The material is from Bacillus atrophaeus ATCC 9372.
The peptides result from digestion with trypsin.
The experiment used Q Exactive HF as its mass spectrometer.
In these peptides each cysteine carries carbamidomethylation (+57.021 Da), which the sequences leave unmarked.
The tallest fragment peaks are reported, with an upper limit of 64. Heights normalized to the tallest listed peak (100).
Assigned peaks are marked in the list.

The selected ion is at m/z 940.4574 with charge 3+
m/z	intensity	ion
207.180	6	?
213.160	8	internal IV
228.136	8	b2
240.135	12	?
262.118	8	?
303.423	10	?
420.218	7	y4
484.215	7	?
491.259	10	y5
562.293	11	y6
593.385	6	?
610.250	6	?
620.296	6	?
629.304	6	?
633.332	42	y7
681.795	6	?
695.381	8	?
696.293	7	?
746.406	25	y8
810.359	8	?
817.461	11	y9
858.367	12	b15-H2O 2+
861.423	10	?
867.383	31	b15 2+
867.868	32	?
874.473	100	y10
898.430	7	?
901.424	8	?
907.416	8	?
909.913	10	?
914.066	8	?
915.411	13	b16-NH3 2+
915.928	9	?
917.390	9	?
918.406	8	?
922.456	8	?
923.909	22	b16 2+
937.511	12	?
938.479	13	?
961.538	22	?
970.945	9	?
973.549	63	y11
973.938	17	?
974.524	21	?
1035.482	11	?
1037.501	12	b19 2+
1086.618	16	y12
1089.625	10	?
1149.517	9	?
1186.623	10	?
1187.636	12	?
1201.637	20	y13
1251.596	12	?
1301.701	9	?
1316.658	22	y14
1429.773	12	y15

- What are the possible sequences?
  LNDKSTGECHTFLDDIVGAIAAAASSR
Est. probability: 99%

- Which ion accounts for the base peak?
  The ion observed at m/z 874.473 is y10. It represents the last 10 residues (GAIAAAASSR), charge 1+.

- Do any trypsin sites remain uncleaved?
  The sequence shows 1: after K4.